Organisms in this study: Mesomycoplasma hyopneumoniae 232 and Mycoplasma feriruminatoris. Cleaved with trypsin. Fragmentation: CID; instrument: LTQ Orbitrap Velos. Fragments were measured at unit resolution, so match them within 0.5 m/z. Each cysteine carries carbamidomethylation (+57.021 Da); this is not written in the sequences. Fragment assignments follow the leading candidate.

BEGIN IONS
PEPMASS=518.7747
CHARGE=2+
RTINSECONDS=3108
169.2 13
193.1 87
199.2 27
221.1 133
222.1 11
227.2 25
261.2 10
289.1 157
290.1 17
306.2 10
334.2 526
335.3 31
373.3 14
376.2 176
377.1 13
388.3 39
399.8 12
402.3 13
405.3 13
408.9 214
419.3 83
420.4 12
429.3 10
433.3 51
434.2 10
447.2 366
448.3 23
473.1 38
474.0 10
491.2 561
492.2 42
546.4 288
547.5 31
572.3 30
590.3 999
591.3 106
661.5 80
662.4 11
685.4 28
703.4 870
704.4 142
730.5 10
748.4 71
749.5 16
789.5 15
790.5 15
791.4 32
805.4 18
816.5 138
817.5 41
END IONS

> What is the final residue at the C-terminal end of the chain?
Arginine [R].

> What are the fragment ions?
289.1 -> y3 +GGR, 376.2 -> y4 +S, 491.2 -> y5 +D, 590.3 -> y6 +V, 703.4 -> y7 +I, 816.5 -> y8 +I, 408.9 -> y8^2, 221.1 -> b2 +GY, 334.2 -> b3 +I, 447.2 -> b4 +I, 546.4 -> b5 +V, 661.5 -> b6 +D, 748.4 -> b7 +S, 805.4 -> b8 +G, 473.1 -> y5-18, 572.3 -> y6-18, 685.4 -> y7-18, 193.1 -> a2, 419.3 -> a4, 377.1 -> y4+i, 448.3 -> b4+i, 474.0 -> y5-18+i, 492.2 -> y5+i, 547.5 -> b5+i, 591.3 -> y6+i, 662.4 -> b6+i, 704.4 -> y7+i, 749.5 -> b7+i, 817.5 -> y8+i

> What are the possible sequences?
#1 GYIIVDSGGR: almost certain

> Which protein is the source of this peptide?
Thiol peroxidase, putative (tpx, Q601B9, Mesomycoplasma hyopneumoniae), residues 127 to 136.